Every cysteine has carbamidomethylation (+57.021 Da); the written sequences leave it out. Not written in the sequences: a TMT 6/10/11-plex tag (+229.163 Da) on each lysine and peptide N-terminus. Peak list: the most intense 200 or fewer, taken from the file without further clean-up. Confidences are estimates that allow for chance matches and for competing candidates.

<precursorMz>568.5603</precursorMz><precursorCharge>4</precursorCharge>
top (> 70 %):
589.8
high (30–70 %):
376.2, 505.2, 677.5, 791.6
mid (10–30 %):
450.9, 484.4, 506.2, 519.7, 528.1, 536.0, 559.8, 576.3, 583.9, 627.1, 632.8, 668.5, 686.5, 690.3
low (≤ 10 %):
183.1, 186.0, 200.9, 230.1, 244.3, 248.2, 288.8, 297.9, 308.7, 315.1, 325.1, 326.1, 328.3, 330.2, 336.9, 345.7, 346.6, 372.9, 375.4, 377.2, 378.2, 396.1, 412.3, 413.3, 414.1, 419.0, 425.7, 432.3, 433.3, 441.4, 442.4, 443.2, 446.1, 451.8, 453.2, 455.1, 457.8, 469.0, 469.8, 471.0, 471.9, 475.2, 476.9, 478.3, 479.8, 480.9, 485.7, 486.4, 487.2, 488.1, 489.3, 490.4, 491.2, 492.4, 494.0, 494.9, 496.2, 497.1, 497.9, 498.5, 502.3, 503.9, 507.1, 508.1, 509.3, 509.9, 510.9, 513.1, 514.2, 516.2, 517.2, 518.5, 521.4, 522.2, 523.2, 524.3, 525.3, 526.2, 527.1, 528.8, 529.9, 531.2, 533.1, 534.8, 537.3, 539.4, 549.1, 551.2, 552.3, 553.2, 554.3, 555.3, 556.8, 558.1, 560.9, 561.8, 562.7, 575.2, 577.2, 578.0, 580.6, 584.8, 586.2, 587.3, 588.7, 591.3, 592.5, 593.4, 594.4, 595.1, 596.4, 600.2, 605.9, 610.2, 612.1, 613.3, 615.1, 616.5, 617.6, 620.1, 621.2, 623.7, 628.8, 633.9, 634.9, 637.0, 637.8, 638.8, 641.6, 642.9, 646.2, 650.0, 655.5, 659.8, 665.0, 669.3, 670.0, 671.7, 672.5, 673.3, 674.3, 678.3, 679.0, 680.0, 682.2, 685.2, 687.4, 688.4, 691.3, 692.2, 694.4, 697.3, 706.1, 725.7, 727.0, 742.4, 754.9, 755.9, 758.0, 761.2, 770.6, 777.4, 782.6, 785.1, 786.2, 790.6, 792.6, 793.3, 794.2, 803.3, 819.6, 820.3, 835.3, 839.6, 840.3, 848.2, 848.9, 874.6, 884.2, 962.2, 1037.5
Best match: KSSTGS(ph)PTSPLNAEK
Conf.: low
Not ruled out: KSSTGSPTS(ph)PLNAEK (very low); KSSTGSPT(ph)SPLNAEK (very low)
These differ only in where the modification sits.
Protein: Myosin light chain kinase, smooth muscle (MYLK, Q15746)
Position in protein: 1771-1785
Peak assignments (best match): y1 (376.2) | y2 (505.2) | y3 (576.3) | y4 (690.3) | y4 2+ (345.7) | y6 2+ (450.9) | b8 2+ (642.9) | b9 2+ (686.5) | b11 2+ (791.6) | b12 2+ (848.9) | y2-H2O (487.2) | y4-NH3 (673.3) | y8-H2O 2+ (536.0) | y1 M+1 (377.2) | y2 M+1 (506.2) | y3 M+1 (577.2) | y4 M+1 (691.3)

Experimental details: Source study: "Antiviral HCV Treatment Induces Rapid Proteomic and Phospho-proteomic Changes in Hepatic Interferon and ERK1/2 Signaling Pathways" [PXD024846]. The sample derives from Homo sapiens. Sample conditions: material: liver biopsy; clinical group: chronic hepatitis C virus infection; treatment: before and after direct-acting antiviral therapy mixed in TMT plex. Instrument of acquisition: Orbitrap Fusion. Expect fragment mass errors of up to 0.5 m/z.